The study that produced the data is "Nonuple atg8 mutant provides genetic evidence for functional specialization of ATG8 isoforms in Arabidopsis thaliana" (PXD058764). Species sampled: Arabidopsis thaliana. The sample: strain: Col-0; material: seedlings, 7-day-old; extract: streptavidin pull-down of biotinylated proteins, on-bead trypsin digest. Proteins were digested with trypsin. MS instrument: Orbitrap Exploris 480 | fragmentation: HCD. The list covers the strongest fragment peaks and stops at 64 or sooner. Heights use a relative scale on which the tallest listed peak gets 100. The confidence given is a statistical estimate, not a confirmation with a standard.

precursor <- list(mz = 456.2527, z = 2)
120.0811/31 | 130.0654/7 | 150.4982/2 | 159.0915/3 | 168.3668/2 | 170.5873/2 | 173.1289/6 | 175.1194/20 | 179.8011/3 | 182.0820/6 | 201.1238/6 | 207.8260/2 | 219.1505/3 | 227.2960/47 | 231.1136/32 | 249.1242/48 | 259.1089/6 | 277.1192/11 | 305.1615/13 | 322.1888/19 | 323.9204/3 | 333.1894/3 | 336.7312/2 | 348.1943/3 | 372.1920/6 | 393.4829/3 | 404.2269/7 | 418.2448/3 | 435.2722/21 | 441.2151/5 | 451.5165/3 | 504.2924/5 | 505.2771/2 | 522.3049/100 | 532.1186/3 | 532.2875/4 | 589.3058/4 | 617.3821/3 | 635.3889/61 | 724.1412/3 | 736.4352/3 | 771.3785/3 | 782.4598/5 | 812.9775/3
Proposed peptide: EFLSLFR
P(correct): 0.99
Close rivals: none
Modified residues: none | Molecular formula: C44H66N10O11 | Calculated monoisotopic mass: 910.4913 Da | Mass error: -0.4 ppm | Matched intensity: 70% | Cleavages seen: 6 of 6 | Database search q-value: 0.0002
Peak assignments:
  175.1194 y1
  322.1888 y2
  435.2722 y3
  522.3049 y4
  635.3889 y5
  782.4598 y6
  277.1192 b2
  305.1615 y2-NH3
  418.2448 y3-NH3
  504.2924 y4-H2O
  505.2771 y4-NH3
  617.3821 y5-H2O
  259.1089 b2-H2O
  372.1920 b3-H2O
  249.1242 a2
  173.1289 int LS-CO
  201.1238 int LS
  348.1943 int FLS
  120.0811 imm(F)